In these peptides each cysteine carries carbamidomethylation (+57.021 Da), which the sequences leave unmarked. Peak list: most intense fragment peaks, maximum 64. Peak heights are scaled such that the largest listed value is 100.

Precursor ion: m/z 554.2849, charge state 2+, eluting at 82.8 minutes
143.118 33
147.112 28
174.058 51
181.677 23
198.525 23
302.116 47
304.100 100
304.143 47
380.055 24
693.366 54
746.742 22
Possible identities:
- [+42.0106]-MQLNFSGLR: fairly high, 90%
Modified residues: acetylation on the N-terminus
Chemical formula: C48H78N14O14S
Calculated mass: 1106.5543 Da
Explained intensity: 34%
Bonds covered: 3 of 8
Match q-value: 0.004
Source protein: Uncharacterized protein (LOC782391, G3N1E7)
Protein positions: 1-9
Protein's organism: Bos taurus
Residues whose order the peaks leave open: N4-R9
Identified fragments: b1+ (174.058), b2+ (302.116), y6+ (693.366)

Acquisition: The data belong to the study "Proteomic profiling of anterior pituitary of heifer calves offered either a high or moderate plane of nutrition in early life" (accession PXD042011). This one is from Bos taurus. The sample: material: anterior pituitary; time: 21 weeks of age. Proteolysis was carried out with trypsin. The spectra come from Q Exactive HF, and fragmentation was by HCD.